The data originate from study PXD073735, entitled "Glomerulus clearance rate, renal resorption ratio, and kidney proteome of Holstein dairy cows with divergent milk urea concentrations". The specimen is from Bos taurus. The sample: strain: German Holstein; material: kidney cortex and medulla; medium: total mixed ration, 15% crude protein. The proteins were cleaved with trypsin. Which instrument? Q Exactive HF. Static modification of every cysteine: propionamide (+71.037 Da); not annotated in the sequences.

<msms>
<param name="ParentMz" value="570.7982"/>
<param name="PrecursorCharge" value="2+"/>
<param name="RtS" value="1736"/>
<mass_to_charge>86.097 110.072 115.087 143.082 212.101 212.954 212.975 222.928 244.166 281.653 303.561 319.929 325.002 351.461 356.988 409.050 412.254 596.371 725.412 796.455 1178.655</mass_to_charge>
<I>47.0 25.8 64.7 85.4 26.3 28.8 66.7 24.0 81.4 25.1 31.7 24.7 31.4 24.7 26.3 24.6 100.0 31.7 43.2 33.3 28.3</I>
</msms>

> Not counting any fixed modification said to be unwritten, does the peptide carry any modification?
No, none to report.

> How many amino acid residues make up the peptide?
The peptide has 12 residues.

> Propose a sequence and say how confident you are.
AADSAEALPAPK
Posterior probability: 0.99

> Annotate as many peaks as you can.
244.17 [y2+], 412.25 [y4+], 596.37 [y6+], 725.41 [y7+], 796.46 [y8+], 143.08 [b2+], 115.09 [a2+], 86.10 [immonium L/I]